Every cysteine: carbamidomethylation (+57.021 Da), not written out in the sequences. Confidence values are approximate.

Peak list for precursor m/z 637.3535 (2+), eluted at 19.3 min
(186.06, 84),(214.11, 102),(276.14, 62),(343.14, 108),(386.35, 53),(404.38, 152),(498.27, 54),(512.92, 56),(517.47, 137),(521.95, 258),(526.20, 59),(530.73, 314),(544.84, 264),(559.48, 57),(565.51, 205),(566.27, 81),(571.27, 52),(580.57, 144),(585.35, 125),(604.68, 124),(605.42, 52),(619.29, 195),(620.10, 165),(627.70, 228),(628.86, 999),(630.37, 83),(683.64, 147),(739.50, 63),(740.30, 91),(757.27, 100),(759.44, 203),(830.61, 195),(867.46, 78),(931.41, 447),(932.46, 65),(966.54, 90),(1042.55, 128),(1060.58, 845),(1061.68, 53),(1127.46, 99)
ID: NVETAEIIKEK (99%)
Modified residues: none | Chemical formula: C55H96N14O20 | Mass error: -0.1 ppm | Explained intensity: 57% | Bond coverage: 10 of 10 | From protein: R-phenyllactate dehydratase subunit alpha (fldB, A0A136WE19) | Protein's organism: Anaerotignum neopropionicum | Neutral mass: 1272.692 Da | Stretches of unproven order: none
Peak identities:
  276.14 y2
  404.38 y3
  517.47 y4
  630.37 y5
  759.44 y6
  830.61 y7
  931.41 y8
  1060.58 y9
  530.73 y9++
  580.57 y10++
  214.11 b2
  343.14 b3
  757.27 b7
  1127.46 b10
  386.35 y3-H2O
  1042.55 y9-H2O
  521.95 y9-H2O++
  571.27 y10-H2O++
  498.27 b5-NH3
  739.50 b7-H2O
  740.30 b7-NH3
  186.06 a2
  932.46 y8 iso1
  1061.68 y9 iso1

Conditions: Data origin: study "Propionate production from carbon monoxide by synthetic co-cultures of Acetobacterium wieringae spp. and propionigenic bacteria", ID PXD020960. Species listed for the study: Acetobacterium wieringae and Anaerotignum neopropionicum DSM 3847. Recorded for this sample: strain: Acetobacterium wieringae strain JM + Anaerotignum neopropionicum DSM 3847; material: cell pellet; treatment: carbon monoxide with 20 mM acetate; medium: basal medium with 1 mM formate, 0.1 g/L yeast extract, 20 mM acetate, CO/N2/CO2 (50:30:20) headspace; time: day 15; extract: SDS lysate, in-gel trypsin digest; fraction: gel slice 2. The protease used was trypsin. Which instrument and fragmentation? LTQ Orbitrap and CID. The fragment scans are low resolution (about ±0.5 m/z).